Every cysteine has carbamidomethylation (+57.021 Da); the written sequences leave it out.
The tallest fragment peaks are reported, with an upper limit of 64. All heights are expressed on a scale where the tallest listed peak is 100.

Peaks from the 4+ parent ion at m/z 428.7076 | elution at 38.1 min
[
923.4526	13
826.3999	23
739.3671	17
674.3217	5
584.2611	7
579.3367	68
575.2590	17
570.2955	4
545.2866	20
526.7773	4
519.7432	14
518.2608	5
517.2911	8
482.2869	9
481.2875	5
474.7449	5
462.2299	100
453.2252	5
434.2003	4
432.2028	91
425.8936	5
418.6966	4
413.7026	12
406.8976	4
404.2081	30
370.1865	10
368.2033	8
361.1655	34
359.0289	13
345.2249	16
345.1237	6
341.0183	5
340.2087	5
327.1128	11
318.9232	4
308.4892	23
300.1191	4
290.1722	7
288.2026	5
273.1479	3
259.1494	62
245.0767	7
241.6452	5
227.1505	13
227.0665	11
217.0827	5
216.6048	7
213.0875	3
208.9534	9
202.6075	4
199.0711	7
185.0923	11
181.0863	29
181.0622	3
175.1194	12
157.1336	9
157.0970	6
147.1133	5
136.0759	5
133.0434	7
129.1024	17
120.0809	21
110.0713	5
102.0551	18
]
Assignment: RGM(+15.99)AIEDPSCPHGIR
Certainty: 0.99
Calculated monoisotopic mass: 1710.7930 Da; Mass error: +4.8 ppm; Bonds covered: 12 of 14; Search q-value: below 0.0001; Neutral mass: 1710.801 Da; Stretches of unproven order: R1-M3
Peak assignments:
| m/z | ion |
|---|---|
| 175.1194 | y1 |
| 288.2026 | y2 |
| 345.2249 | y3 |
| 482.2869 | y4 |
| 241.6452 | y4(2+) |
| 579.3367 | y5 |
| 290.1722 | y5(2+) |
| 739.3671 | y6 |
| 370.1865 | y6(2+) |
| 826.3999 | y7 |
| 413.7026 | y7(2+) |
| 923.4526 | y8 |
| 462.2299 | y8(2+) |
| 308.4892 | y8(3+) |
| 519.7432 | y9(2+) |
| 584.2611 | y10(2+) |
| 361.1655 | b3 |
| 181.0863 | b3(2+) |
| 432.2028 | b4 |
| 216.6048 | b4(2+) |
| 545.2866 | b5 |
| 273.1479 | b5(2+) |
| 453.2252 | y8-18(2+) |
| 575.2590 | y10-18(2+) |
| 368.2033 | b4-64 |
| 481.2875 | b5-64 |
| 404.2081 | a4 |
| 517.2911 | a5 |
| 157.0970 | PS-28 internal |
| 185.0923 | PS internal |
| 213.0875 | DP internal |
| 217.0827 | ED-28 internal |
| 227.0665 | ED-18 internal |
| 245.0767 | ED internal |
| 300.1191 | DPS internal |
| 327.1128 | PSC-18 internal |
| 345.1237 | PSC internal |
| 102.0551 | Imm-E |
| 110.0713 | Imm-H |
| 133.0434 | Imm-C(cam) |

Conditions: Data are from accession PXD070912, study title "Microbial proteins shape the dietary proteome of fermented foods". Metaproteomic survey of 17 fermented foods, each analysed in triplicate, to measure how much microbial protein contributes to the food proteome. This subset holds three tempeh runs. The sample: material: tempeh; extract: SDS lysate, S-Trap tryptic peptides. Protease: trypsin. Instrument: Orbitrap Exploris 480 (fragmentation by HCD).